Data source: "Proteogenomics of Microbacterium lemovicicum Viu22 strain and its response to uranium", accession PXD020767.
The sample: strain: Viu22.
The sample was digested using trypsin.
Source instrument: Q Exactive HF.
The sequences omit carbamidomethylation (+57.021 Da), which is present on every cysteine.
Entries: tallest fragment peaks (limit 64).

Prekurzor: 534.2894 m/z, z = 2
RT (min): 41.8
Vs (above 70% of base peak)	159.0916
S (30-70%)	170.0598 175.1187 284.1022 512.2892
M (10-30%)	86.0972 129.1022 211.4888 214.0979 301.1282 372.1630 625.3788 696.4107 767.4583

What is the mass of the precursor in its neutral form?
A neutral mass of 1066.564 Da follows from (m/z − 1.00728) × 2.

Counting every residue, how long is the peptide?
Residues: 9.

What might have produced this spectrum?
WNAAITVHR 99%

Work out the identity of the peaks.
175.12  y1
512.29  y4
625.38  y5
696.41  y6
767.46  y7
301.13  b2
372.16  b3
284.10  b2-NH3
86.10  imm. L/I
159.09  imm. W

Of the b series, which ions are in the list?
b2 and b3.

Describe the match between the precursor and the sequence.
The m/z calculates to 534.2909, so the error is -2.8 ppm.

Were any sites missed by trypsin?
It has none.

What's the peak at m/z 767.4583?
For m/z 767.4583, the assignment is y7: the last 7 residues (AAITVHR), charge 1+.